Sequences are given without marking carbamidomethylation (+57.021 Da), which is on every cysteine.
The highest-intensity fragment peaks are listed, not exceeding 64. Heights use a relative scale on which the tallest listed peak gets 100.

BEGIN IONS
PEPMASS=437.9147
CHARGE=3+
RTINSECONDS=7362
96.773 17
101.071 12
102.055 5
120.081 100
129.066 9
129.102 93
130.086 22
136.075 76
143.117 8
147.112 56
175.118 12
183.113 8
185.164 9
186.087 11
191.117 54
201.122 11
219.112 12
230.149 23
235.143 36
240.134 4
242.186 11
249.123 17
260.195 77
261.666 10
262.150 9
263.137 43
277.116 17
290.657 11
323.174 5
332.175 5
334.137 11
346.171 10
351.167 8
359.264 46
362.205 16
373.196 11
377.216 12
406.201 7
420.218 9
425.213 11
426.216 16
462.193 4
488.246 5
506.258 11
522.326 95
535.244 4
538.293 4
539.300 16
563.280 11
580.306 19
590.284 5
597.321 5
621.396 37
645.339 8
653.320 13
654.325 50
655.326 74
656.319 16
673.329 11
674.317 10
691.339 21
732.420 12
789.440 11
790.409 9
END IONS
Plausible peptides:
  TKFEGQVYVLK, probability 99%
Modifications: none
Elemental formula: C62H98N14O17
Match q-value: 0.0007
Observed mass: 1310.722 Da
Termini: one end was not made by the enzyme
Matched peaks: 120.081 (imm F), 522.326 (y4), 129.102 (y1-18), 260.195 (y2), 136.075 (imm Y), 147.112 (y1), 359.264 (y3), 263.137 (VY internal), 621.396 (y5), 235.143 (VY-28 internal), 230.149 (b2), 130.086 (y1-17), 691.339 (b6), 249.123 (FE-28 internal), 277.116 (FE internal), 362.205 (VYV internal), 377.216 (b3), 101.071 (imm Q), 732.420 (y6-17), 563.280 (b5), 789.440 (y7-17), 506.258 (b4), 673.329 (b6-18), 242.186 (y2-18), 186.087 (GQ internal), 334.137 (FEG internal), 261.666 (y4(2+)), 346.171 (b6(2+)), 674.317 (b6-17), 790.409 (b7), 102.055 (imm E), 488.246 (b4-18), 462.193 (FEGQ internal)

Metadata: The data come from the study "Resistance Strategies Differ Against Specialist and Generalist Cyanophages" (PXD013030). Digested with trypsin. The measurements used Q Exactive as the mass spectrometer and HCD for fragmentation.